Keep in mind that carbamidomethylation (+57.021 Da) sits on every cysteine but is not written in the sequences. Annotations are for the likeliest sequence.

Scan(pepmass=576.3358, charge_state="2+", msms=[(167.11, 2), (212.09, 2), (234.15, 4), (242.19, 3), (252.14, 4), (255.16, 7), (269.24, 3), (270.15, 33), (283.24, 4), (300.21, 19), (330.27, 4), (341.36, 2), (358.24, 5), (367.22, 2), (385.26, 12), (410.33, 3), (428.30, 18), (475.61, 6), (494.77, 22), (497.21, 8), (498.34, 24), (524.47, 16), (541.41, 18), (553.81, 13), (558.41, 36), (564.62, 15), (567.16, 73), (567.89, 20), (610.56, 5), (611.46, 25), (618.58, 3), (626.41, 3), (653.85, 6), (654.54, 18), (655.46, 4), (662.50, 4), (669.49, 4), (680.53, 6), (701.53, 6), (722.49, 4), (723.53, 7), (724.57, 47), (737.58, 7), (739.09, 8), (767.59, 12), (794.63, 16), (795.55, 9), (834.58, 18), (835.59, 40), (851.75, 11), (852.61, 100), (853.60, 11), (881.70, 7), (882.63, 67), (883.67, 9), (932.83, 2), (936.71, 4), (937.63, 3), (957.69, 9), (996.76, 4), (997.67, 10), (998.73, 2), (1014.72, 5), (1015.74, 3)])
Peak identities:
- y2, 270.15
- b2-NH3, 283.24
- b2, 300.21
- y3-H2O, 367.22
- y3, 385.26
- b3-H2O, 410.33
- b3, 428.30
- y4, 498.34
- b4-NH3, 524.47
- b4, 541.41
- prec-H2O++, 567.16
- y5, 611.46
- b5, 654.54
- b5 isotope, 655.46
- y6, 724.57
- b6, 767.59
- y7-H2O, 834.58
- y7-NH3, 835.59
- y7, 852.61
- y7 isotope, 853.60
- b7, 882.63
- b7 isotope, 883.67
- b8, 997.67
- b8 isotope, 998.73
Putative peptide: YK(+8)QLILDDK(+8)
Est. probability: 0.99
Chemical formula: C40[13C]12H86N8[15N]4O16
Error: +0.2 ppm
Intensity explained: 67%
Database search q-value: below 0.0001
Source protein: UPF0355 protein SAV0387 (SAV0387, Q99WJ2)
Location: 88-96
Observed mass: 1150.657 Da

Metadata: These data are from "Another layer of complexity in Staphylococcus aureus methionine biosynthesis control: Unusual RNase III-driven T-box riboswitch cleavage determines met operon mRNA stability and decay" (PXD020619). Sample from Staphylococcus aureus subsp. aureus str. Newman. The sample: strain: Newman; material: cells; medium: chemically defined medium without methionine; treatment: methionine addition after methionine deprivation; dose: 10 mM methionine. Protease for the digest: trypsin. The fragment scans are low resolution (about ±0.5 m/z).